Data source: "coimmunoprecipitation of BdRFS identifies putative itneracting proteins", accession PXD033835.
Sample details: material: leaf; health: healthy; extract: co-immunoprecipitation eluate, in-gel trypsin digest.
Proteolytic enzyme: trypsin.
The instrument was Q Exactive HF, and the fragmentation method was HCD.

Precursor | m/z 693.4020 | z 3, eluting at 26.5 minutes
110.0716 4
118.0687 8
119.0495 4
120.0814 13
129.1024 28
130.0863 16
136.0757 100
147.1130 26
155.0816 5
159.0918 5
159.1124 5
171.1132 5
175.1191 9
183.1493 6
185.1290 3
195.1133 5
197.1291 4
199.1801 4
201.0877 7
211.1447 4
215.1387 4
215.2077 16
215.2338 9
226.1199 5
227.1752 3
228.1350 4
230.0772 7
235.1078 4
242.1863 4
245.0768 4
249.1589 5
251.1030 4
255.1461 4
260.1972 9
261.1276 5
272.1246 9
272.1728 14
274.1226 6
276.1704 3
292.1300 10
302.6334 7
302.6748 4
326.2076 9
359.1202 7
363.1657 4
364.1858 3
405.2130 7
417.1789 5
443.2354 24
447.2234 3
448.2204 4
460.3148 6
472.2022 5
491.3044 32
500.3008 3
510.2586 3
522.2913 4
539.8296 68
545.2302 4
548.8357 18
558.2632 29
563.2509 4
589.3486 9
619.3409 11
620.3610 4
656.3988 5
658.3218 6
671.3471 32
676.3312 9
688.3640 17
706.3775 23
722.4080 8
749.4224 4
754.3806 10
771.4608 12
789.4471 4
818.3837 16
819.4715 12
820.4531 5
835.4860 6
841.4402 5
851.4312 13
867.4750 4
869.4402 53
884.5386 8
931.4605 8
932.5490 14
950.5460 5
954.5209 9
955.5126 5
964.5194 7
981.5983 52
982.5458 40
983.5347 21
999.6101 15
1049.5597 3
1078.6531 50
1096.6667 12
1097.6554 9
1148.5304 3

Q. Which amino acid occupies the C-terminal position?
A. Lysine, written K.

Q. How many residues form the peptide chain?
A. Peptide length = 18 residues.

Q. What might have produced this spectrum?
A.
1. KFETLSYLPPLTVESLLK, almost certain, 99%

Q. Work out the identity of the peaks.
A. imm. F = 120.0814, y(1)-H2O = 129.1024, y(1)-NH3 = 130.0863, imm. Y = 136.0757, y(1) = 147.1130, internal LP-CO = 183.1493, internal PP = 195.1133, internal TL-H2O = 197.1291, internal LL-CO = 199.1801, internal LP = 211.1447, internal TL = 215.1387, internal LL = 227.1752, y(2)-H2O = 242.1863, internal SY = 251.1030, y(2) = 260.1972, b(2) = 276.1704, internal LSY = 364.1858, b(3) = 405.2130, y(4) = 460.3148, y(9)-H2O^2+ = 491.3044, y(10)-H2O^2+ = 539.8296, y(10)^2+ = 548.8357, b(5) = 619.3409, b(6)-H2O = 688.3640, b(6) = 706.3775, y(7)-H2O = 771.4608, a(7) = 841.4402, b(7)-H2O = 851.4312, b(7) = 869.4402, y(8)-H2O = 884.5386, b(8)-H2O = 964.5194, y(9)-H2O = 981.5983, y(9) = 999.6101, y(10)-H2O = 1078.6531, y(10) = 1096.6667

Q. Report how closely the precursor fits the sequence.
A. Theoretical m/z = 693.3976, thus error = +6.3 ppm.

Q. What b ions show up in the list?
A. b2, b3, b5, b6 and b7.